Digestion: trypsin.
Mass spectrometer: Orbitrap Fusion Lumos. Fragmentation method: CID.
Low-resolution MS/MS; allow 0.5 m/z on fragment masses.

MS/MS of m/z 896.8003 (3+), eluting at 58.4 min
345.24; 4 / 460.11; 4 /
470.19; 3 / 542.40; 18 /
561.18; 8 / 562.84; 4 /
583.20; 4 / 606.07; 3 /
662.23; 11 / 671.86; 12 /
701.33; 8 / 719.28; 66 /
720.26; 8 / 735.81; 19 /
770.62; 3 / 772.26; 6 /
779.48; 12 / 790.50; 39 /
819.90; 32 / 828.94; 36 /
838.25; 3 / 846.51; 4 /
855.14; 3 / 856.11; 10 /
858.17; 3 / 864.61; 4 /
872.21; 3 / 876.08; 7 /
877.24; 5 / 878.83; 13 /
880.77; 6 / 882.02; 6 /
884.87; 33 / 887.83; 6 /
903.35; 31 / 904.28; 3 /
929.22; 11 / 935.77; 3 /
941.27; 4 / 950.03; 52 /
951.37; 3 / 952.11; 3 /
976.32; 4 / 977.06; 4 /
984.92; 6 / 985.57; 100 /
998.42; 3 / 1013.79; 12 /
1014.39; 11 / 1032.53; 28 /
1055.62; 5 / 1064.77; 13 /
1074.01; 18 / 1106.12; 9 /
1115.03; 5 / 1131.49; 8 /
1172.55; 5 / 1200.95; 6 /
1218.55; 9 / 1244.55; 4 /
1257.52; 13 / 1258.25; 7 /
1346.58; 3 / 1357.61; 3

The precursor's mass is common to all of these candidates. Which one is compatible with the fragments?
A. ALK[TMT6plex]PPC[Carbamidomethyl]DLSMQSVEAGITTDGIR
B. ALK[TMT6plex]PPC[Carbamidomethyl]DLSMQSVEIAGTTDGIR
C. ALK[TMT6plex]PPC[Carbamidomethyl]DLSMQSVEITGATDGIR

Candidate B, ALK[TMT6plex]PPC[Carbamidomethyl]DLSMQSVEIAGTTDGIR. Matched b and y ions stand at 25 for A, 28 for B and 24 for C.

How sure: very strong
Interpreted peaks:
985.57: b16 2+
719.28: y7
950.03: b15 2+
790.50: y8
828.94: b13 2+
884.87: b14-H2O 2+ or b14-NH3 2+
819.90: b13-H2O 2+
903.35: y9
1032.53: y10
735.81: b11 2+
542.40: b3
1074.01: y20 2+
1064.77: b18 2+
1257.52: b22 2+
779.48: b12 2+
671.86: b10 2+
1013.79: b17 2+
662.23: y6
1218.55: y12
1106.12: b19-H2O 2+
1131.49: y11
561.18: y5
720.26: y7 13C
701.33: y7-H2O
1200.95: b21 2+
772.26: y8-H2O
1172.55: b20 2+
1115.03: b19 2+
345.24: y3
562.84: b8 2+
460.11: y4
1346.58: y13
904.28: y9 13C